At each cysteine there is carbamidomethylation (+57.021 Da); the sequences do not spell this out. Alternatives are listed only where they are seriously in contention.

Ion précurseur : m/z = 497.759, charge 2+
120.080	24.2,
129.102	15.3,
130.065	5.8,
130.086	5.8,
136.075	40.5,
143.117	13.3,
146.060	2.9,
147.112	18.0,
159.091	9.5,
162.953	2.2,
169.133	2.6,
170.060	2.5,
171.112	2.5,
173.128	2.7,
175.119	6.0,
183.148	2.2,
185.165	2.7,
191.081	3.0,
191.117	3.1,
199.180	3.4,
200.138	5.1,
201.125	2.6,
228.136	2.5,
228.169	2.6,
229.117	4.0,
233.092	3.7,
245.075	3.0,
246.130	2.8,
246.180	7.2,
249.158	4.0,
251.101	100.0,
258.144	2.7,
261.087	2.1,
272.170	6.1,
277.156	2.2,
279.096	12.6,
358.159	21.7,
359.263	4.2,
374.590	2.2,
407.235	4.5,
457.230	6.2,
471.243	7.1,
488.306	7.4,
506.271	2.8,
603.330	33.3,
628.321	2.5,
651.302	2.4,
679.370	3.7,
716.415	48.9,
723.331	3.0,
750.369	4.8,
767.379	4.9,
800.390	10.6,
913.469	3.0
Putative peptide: DYIDELVK 99%
Modified residues: none
Monoisotopic mass: 993.5019 Da
Share of listed intensity explained: 67%
Bond coverage: 6 of 7
Source protein: Intracellular phospholipase A2 (ipla-2, Q20500)
Neutral mass: 993.503 Da
Order taken from the database: D1-Y2
Marked peaks:
m/z 129.102: y1-H2O
m/z 130.086: y1-NH3
m/z 136.075: Imm-Y
m/z 147.112: y1
m/z 228.169: y2-H2O
m/z 229.117: internal ID
m/z 245.075: internal DE
m/z 246.180: y2
m/z 251.101: a2
m/z 261.087: b2-H2O
m/z 279.096: b2
m/z 358.159: internal IDE
m/z 359.263: y3
m/z 457.230: internal DELV
m/z 471.243: internal IDEL
m/z 488.306: y4
m/z 603.330: y5
m/z 716.415: y6

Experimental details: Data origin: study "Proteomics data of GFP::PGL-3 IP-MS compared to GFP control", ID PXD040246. Sample organism: Caenorhabditis elegans. Experimental condition: material: embryos; treatment: heat stress (26 °C); extract: GFP-Trap immunoprecipitation. The peptides result from digestion with trypsin. Instrument: Orbitrap Exploris 480; fragmentation: HCD.